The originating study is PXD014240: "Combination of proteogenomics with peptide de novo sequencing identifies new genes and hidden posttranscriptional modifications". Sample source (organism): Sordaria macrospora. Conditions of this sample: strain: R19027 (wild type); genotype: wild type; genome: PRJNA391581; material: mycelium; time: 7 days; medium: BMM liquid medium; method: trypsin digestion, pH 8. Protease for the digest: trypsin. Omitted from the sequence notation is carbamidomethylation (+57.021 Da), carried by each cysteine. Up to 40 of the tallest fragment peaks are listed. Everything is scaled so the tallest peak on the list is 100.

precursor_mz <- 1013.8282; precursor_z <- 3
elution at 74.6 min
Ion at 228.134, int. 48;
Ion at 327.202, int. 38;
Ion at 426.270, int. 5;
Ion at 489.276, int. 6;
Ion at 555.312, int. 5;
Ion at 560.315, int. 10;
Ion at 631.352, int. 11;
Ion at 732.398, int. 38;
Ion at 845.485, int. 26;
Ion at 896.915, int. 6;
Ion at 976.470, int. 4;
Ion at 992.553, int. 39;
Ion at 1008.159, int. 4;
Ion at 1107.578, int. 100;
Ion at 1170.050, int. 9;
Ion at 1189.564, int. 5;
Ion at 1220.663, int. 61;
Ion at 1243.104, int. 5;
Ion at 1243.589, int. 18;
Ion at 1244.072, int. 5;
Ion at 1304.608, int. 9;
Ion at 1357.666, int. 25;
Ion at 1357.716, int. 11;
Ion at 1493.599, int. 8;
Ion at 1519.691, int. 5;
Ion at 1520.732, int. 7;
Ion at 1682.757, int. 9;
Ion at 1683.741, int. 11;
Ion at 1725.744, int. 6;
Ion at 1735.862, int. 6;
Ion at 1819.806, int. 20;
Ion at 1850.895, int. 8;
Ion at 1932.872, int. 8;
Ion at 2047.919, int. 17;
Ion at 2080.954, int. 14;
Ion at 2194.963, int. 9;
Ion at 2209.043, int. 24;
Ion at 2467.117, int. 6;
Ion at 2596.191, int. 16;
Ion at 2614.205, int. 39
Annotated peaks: y4 = 489.276, y5 = 560.315, y6 = 631.352, y7 = 732.398, y8 = 845.485, y9 = 992.553, y10 = 1107.578, y11 = 1220.663, y12 = 1357.716, y15 = 1735.862, y16 = 1850.895, y18 = 2080.954, y19 = 2209.043, y22 = 2614.205, b2 = 228.134, b3 = 327.202, b4 = 426.270, b5 = 555.312, b10 = 1189.564, b11 = 1304.608, b13 = 1519.691, b14 = 1682.757, b15 = 1819.806, b16 = 1932.872, b17 = 2047.919, b18 = 2194.963, y21-H2O = 2467.117, y22-H2O = 2596.191, parent-NH3^3+ = 1008.159
Candidates:
1) LNVVEFEKDDDTNYHIDFITAASNLR (confidence 0.99)
Explained intensity: 85%
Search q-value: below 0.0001
Precursor neutral mass: 3038.463 Da